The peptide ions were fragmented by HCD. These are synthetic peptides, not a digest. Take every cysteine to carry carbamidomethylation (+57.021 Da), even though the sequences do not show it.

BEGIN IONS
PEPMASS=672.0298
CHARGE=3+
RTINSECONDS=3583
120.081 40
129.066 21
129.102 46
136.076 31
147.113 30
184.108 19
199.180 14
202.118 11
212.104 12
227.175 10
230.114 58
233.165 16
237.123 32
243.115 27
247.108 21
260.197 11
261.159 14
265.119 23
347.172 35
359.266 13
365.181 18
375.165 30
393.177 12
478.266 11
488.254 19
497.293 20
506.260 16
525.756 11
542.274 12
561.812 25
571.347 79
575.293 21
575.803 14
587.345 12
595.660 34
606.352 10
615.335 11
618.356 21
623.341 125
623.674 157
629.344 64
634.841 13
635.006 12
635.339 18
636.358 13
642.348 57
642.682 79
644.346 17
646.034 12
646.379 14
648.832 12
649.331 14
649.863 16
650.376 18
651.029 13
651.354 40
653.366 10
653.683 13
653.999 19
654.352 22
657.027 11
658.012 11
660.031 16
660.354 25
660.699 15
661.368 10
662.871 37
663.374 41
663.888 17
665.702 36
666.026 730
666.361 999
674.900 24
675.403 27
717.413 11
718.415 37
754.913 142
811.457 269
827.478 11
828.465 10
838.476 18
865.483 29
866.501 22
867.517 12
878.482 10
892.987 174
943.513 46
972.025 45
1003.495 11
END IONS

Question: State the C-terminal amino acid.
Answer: K = lysine.

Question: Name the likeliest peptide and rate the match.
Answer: AGTYLCLLEKFFPDVIK
Est. probability: 0.99

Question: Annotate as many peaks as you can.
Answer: immonium F (120.081); b2 (129.066); y1-18 (129.102); immonium Y (136.076); y1 (147.113); int. LL-28 (199.180); a3 (202.118); b3-18 (212.104); int. LL (227.175); b3 (230.114); int. TY-28 (237.123); int. TY-18 (247.108); y2 (260.197); int. TY (265.119); y3 (359.266); a4 (365.181); b4-18 (375.165); b4 (393.177); a5 (478.266); b5-18 (488.254); y8^2 (497.293); b5 (506.260); y9^2 (561.812); y5 (571.347); y14^3 (595.660); y10^2 (618.356); y15^3 (629.344); b11^2 (648.832); b11^2+i (649.331); parent-18^3 (666.026); parent-17^3 (666.361); y11^2 (674.900); y11^2+i (675.403); y6 (718.415); y12^2 (754.913); y13^2 (811.457); y7 (865.483); y14^2 (892.987); y15^2 (943.513); y16^2 (972.025); b9-18 (1003.495)